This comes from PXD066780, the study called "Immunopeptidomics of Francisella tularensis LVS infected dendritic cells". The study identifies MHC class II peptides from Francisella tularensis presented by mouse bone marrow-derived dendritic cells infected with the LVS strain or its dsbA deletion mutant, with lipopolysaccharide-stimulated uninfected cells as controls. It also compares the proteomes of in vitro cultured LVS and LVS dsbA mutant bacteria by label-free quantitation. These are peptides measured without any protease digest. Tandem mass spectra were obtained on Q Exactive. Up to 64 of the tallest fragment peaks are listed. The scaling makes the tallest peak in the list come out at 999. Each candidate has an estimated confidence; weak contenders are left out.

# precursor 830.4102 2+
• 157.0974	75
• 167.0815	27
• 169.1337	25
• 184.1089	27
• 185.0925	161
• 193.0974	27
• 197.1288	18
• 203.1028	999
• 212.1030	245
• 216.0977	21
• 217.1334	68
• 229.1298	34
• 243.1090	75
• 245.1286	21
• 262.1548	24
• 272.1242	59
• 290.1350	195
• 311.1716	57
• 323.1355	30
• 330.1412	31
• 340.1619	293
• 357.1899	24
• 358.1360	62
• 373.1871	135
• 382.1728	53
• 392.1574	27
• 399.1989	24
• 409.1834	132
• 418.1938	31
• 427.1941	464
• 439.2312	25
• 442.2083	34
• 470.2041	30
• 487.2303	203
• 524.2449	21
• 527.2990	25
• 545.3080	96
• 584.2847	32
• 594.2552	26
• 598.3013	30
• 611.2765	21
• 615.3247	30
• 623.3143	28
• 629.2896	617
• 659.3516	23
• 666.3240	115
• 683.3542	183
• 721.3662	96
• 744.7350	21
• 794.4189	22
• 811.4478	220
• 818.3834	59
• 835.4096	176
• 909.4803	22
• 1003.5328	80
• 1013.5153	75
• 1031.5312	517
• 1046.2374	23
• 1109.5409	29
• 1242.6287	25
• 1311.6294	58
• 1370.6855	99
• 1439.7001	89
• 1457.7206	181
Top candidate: GYKPFQNPVPNQSPS
Est. probability: 99%
Formula: C75H110N20O23; Error: +0.3 ppm; Cleavages seen: 7 of 14; Species: Mus musculus; Measured neutral mass: 1658.806 Da
Peak annotations:
• 157.0974	75 "?"
• 167.0815	27 "?"
• 169.1337	25 "internal PV-CO"
• 184.1089	27 "internal NP-CO"
• 185.0925	161 "y2-H2O"
• 193.0974	27 "a2"
• 197.1288	18 "internal PV"
• 203.1028	999 "y2"
• 212.1030	245 "internal NP"
• 216.0977	21 "internal QS"
• 217.1334	68 "internal PF-CO"
• 229.1298	34 "?"
• 243.1090	75 "internal QN"
• 245.1286	21 "internal PF"
• 262.1548	24 "?"
• 272.1242	59 "y3-H2O"
• 290.1350	195 "y3"
• 311.1716	57 "internal NPV"
• 323.1355	30 "?"
• 330.1412	31 "internal NQS"
• 340.1619	293 "internal QNP"
• 357.1899	24 "?"
• 358.1360	62 "?"
• 373.1871	135 "internal PFQ"
• 382.1728	53 "?"
• 392.1574	27 "?"
• 399.1989	24 "?"
• 409.1834	132 "?"
• 418.1938	31 "y4"
• 427.1941	464 "internal PNQS"
• 439.2312	25 "internal QNPV"
• 442.2083	34 "?"
• 470.2041	30 "?"
• 487.2303	203 "internal PFQN"
• 524.2449	21 "internal PNQSP"
• 527.2990	25 "?"
• 545.3080	96 "?"
• 584.2847	32 "internal PFQNP"
• 594.2552	26 "?"
• 598.3013	30 "?"
• 611.2765	21 "y6-H2O"
• 615.3247	30 "?"
• 623.3143	28 "internal PVPNQS"
• 629.2896	617 "y6"
• 659.3516	23 "?"
• 666.3240	115 "?"
• 683.3542	183 "internal PFQNPV"
• 721.3662	96 "b6"
• 744.7350	21 "?"
• 794.4189	22 "?"
• 811.4478	220 "?"
• 818.3834	59 "b7-NH3"
• 835.4096	176 "b7"
• 909.4803	22 "?"
• 1003.5328	80 "a9"
• 1013.5153	75 "b9-H2O"
• 1031.5312	517 "b9"
• 1046.2374	23 "?"
• 1109.5409	29 "?"
• 1242.6287	25 "b11"
• 1311.6294	58 "y12"
• 1370.6855	99 "b12"
• 1439.7001	89 "?"
• 1457.7206	181 "b13"